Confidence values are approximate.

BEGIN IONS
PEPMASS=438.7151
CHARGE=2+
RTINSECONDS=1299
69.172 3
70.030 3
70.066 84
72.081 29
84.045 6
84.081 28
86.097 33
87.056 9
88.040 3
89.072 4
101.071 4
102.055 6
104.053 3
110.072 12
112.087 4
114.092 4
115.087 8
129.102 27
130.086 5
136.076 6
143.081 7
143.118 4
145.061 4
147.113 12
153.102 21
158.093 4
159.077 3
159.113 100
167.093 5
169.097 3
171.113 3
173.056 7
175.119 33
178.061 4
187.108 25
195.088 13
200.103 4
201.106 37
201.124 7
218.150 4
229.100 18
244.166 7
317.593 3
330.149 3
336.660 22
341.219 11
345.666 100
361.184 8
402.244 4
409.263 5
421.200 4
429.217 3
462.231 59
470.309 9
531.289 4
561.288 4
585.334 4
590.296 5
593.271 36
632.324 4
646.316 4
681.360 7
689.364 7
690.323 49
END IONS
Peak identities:
* 175.119 = y1+
* 361.184 = y3+
* 462.231 = y4+
* 593.271 = y5+
* 690.323 = y6+
* 345.666 = y6++
* 187.108 = b2+
* 158.093 = y1-NH3+
* 336.660 = y6-H2O++
* 169.097 = b2-H2O+
* 159.113 = a2+
* 201.106 = int PM-CO
* 229.100 = int PM
* 330.149 = int PMT
* 429.217 = int VPMT
* 70.066 = Imm-P
* 72.081 = Imm-V
* 88.040 = Imm-D
* 104.053 = Imm-M
* 112.087 = Imm-R-NH3
Assignment: SVPMTADR, probability 0.99
Modifications: none | Chemical formula: C35H61N11O13S | Error: -1.7 ppm | Intensity explained: 65% | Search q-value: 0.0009 | Protein: SGNH/GDSL hydrolase family protein (F7D13_08320, A0ABX6EHJ0) | Location: 95-102 | Stretches of unproven order: S1-V2, A6-D7

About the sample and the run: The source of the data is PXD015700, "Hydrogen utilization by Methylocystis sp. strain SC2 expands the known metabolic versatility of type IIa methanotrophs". Sample origin: Methylocystis hydrogenophila. The sample: strain: SC2; material: cells. enzyme=trypsin. Data acquired on Q Exactive.